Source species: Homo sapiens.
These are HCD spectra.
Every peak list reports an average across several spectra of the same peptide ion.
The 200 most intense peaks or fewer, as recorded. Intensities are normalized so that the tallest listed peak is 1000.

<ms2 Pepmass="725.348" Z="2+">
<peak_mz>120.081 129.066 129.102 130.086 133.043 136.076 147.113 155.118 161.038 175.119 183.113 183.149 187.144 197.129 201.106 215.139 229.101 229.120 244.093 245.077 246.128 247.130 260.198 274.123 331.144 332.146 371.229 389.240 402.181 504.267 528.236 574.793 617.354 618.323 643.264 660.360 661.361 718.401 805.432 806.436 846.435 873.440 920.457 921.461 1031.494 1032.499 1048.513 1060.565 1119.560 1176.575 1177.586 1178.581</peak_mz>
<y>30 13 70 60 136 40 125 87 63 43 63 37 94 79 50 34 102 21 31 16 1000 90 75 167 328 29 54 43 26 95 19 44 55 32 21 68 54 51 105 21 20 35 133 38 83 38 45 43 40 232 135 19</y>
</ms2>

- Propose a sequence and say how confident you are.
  {"C(+57.02)LGAQDSTLDEIK": "99%"}

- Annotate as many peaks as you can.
  147.113 y1, 260.198 y2, 389.240 y3, 504.267 y4, 617.354 y5, 718.401 y6, 805.432 y7, 920.457 y8, 1048.513 y9, 1119.560 y10, 1176.575 y11, 274.123 b2, 331.144 b3, 402.181 b4, 129.102 y1-H2O, 130.086 y1-NH3, 371.229 y3-H2O, 1031.494 y9-NH3, 133.043 a1, 246.128 a2, 129.066 internal-GA, 187.144 internal-TL-CO, 197.129 internal-TL-H2O, 215.139 internal-TL, 229.120 internal-LD, 244.093 internal-QD, 245.077 internal-DE, 247.130 a2 M+1, 332.146 b3 M+1, 806.436 y7 M+1, 921.461 y8 M+1, 1032.499 y9-NH3 M+1, 1177.586 y11 M+1, 1178.581 y11 M+2

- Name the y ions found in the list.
  y1, y2, y3, y4, y5, y6, y7, y8, y9, y10 and y11.